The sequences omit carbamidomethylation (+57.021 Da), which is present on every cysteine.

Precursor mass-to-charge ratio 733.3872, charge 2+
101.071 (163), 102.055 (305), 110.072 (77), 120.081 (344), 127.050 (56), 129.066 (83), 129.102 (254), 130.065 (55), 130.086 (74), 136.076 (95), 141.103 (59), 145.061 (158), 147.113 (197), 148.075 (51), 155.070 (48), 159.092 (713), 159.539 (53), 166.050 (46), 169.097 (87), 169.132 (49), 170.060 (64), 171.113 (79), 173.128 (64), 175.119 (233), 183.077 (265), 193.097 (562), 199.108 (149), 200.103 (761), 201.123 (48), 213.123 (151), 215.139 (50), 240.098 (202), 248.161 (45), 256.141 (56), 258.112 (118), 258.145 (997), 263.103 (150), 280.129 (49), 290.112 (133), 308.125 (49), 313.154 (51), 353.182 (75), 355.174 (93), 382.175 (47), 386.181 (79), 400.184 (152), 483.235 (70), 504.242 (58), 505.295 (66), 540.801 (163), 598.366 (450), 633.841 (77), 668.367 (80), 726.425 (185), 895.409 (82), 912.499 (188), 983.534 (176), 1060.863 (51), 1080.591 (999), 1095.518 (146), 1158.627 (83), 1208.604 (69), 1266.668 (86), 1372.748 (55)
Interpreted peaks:
y1: 175.119
y5: 598.366
y6: 726.425
y7: 912.499
y8: 983.534
y9: 1080.591
y9^2: 540.801
y10: 1266.668
y10^2: 633.841
b2: 200.103
b3: 386.181
b4: 483.235
b2-NH3: 183.077
PA-CO internal: 141.103
PA internal: 169.097
WPA internal: 355.174
immonium Q: 101.071
immonium W: 159.092
Candidate: AQWPAWQPLNVR
Posterior probability: 99%
Alternative assignments: none
PTMs: none
Calculated mass: 1464.7626 Da
Bond coverage: 7 of 11
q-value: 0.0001
Organism: Homo sapiens
Measured neutral mass: 1464.760 Da
Stretches of unproven order: A1-Q2, P8-V11

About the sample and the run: Organism of origin: Homo sapiens. Label-free proteomics of cerebrospinal fluid from children with bacterial meningitis, viral meningitis and non-infected hospital controls. The aim is to find proteins that distinguish bacterial meningitis from the other groups as diagnostic biomarkers. Conditions of this sample: material: cerebrospinal fluid. The proteins had been digested by trypsin. Analysis was carried out on Q Exactive. Fragments with a clear isotope pattern were recalculated as singly charged ions.